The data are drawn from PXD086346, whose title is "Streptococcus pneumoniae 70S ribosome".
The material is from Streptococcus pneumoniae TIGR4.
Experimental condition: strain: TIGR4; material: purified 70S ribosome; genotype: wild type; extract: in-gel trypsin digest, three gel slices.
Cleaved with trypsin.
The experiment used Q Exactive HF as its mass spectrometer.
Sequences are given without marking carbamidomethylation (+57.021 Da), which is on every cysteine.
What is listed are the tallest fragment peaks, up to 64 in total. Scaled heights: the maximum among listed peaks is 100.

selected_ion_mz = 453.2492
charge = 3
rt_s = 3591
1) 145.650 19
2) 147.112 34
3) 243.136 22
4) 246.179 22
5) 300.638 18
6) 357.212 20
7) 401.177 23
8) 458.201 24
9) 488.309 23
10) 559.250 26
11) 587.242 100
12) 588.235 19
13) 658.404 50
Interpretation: REDGEIGLLEVK, probability 0.99
PTMs: none; Theoretical neutral mass: 1356.7249 Da; Share of listed intensity explained: 86%; Bond coverage: 7 of 11; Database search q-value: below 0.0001; Taxon: Streptococcus pneumoniae
Assignments: y1 (147.11), int(EI) (243.14), y2 (246.18), y3-H2O (357.21), b3 (401.18), b4 (458.20), y4 (488.31), a5 (559.25), b5 (587.24), y6 (658.40)